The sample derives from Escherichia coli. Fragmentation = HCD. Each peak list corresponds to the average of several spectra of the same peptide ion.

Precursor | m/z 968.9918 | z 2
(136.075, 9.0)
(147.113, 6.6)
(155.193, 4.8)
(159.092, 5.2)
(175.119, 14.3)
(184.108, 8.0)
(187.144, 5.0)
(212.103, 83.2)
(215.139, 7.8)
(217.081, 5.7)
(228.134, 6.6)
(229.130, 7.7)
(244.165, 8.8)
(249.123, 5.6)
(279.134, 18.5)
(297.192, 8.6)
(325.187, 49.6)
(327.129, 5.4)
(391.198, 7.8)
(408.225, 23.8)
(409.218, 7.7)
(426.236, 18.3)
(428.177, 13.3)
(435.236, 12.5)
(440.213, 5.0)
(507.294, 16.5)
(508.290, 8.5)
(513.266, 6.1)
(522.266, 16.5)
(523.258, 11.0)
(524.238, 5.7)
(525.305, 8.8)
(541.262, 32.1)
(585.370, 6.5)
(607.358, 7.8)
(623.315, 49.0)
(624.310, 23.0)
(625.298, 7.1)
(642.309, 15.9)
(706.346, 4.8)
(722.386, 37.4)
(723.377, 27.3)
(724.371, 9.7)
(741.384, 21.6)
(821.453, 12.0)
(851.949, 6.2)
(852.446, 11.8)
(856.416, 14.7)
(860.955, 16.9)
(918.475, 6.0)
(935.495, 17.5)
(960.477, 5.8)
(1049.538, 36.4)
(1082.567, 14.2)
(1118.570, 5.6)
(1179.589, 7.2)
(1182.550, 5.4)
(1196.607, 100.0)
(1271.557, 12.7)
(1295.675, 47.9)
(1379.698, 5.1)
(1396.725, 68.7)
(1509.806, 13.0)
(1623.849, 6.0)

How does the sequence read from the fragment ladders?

A precursor at m/z 968.9918 with charge 2+ means a neutral mass of 1935.969 Da.

We read the y series from the C-terminus, starting from water plus a proton (19.018):
y2 279.134: +260.116 = possibly L/I + M(+15.99), or P + Y (order not shown)
y3 435.236: +156.102 = R
y4 522.266: +87.030 = S
y5 623.315: +101.049 = T
y6 722.386: +99.071 = V
y7 821.453: +99.067 = V
y8 935.495: +114.042 = N
y9 1049.538: +114.043 = N
y10 1196.607: +147.069 = F
y11 1295.675: +99.068 = V
y12 1396.725: +101.050 = T
y13 1509.806: +113.081 = L/I
y14 1623.849: +114.043 = N
Difference between MH+ and the last y ion: 313.13 = a gap, not read here

b ladder as read from the N-terminus, with a proton (1.007) as the base:
b2 217.081: +216.074 = possibly C + L/I, or D + T, or E + S (order not shown)
b4 428.177: +211.096 = possibly N + P (order not shown)
b5 541.262: +113.085 = L/I
b6 642.309: +101.047 = T
b7 741.384: +99.075 = V

Given the precursor mass, the b ion at 217.081 and the y ion at 1623.849 break bonds that are 97.05 apart: P

Putting the steps together: <216.074>PNLTVFNNVVTSR<260.116>. This is not a full sequence. Leu and Ile weigh the same, so both are written L.

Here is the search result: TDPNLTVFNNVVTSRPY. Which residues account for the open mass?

The gap of 216.074 is TD, calculated 216.075.
The gap of 260.116 is PY, calculated 260.116.
Its calculated mass is 1935.969 Da, and the precursor gives 1935.969.

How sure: firm
Fragment matches:
- imm(Y), 136.075
- int. PN-CO, 184.108
- int. LT-CO, 187.144
- int. PN, 212.103
- int. LT, 215.139
- b2, 217.081
- int. NL, 228.134
- y2, 279.134
- int. PNL, 325.187
- int. DPN, 327.129
- int. PNLT, 426.236
- b4, 428.177
- y3, 435.236
- int. DPNL, 440.213
- a5, 513.266
- y4, 522.266
- b5-NH3, 524.238
- int. PNLTV, 525.305
- b5, 541.262
- y5, 623.315
- y5 M+1, 624.310
- b6, 642.309
- y6, 722.386
- b7, 741.384
- y7, 821.453
- y15-H2O^2, 851.949
- y15-NH3^2, 852.446
- y15^2, 860.955
- y16^2, 918.475
- y8, 935.495
- precursor-NH3^2, 960.477
- y9, 1049.538
- y10-NH3, 1179.589
- y10, 1196.607
- y11, 1295.675
- y12-NH3, 1379.698
- y12, 1396.725
- y13, 1509.806
- y14, 1623.849